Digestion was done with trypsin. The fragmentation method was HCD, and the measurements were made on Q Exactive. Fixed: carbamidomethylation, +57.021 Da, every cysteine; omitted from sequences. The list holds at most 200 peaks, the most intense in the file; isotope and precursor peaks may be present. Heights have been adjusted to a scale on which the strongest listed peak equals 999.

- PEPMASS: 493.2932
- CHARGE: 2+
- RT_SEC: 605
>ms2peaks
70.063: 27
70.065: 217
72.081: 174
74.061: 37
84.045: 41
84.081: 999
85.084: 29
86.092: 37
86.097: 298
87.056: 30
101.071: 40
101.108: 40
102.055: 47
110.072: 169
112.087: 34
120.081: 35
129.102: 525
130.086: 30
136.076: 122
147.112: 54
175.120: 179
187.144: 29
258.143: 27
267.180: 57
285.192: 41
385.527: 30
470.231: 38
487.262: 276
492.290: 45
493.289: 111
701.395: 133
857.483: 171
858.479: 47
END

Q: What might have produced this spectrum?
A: KGVTIPSQR
Probability: 98%

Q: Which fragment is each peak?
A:
mz,ion
70.065,Imm-P
72.081,Imm-V
74.061,Imm-T
84.045,Imm-Q-NH3
84.081,Imm-K-NH3
85.084,Imm-K-NH3 iso1
86.097,Imm-L/I
101.071,Imm-Q
101.108,a1
112.087,Imm-R-NH3
175.120,y1
258.143,internal-GVT
267.180,b3-H2O
285.192,b3
470.231,y4-NH3
487.262,y4
701.395,y6
857.483,y8
858.479,y8 iso1